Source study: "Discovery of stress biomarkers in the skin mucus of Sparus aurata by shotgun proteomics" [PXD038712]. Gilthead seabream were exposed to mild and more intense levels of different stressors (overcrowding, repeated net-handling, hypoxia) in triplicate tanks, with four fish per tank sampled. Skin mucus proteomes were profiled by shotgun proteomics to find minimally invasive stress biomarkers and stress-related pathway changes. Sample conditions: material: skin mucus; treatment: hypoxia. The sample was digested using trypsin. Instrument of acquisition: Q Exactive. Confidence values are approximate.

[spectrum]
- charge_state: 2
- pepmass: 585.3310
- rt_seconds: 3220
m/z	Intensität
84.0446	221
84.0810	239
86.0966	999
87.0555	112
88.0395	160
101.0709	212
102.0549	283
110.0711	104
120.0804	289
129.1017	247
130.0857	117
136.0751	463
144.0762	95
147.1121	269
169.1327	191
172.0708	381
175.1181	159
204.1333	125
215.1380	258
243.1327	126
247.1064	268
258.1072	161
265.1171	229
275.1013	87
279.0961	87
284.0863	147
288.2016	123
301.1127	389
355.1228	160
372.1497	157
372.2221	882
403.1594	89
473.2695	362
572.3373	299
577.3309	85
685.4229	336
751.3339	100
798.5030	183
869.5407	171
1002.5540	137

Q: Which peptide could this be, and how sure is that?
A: NGEALLVTPAGK (secure)

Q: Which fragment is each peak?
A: y1 = 147.1121, y2 = 204.1333, y4 = 372.2221, y5 = 473.2695, y6 = 572.3373, y7 = 685.4229, y8 = 798.5030, y9 = 869.5407, b2 = 172.0708, b3 = 301.1127, b4 = 372.1497, y1-H2O = 129.1017, y1-NH3 = 130.0857, b3-NH3 = 284.0863, b4-NH3 = 355.1228, a1 = 87.0555, a2 = 144.0762, int(GEA) = 258.1072, imm(E-H2O) = 84.0446, imm(K-NH3) = 84.0810, imm(L/I) = 86.0966, imm(E) = 102.0549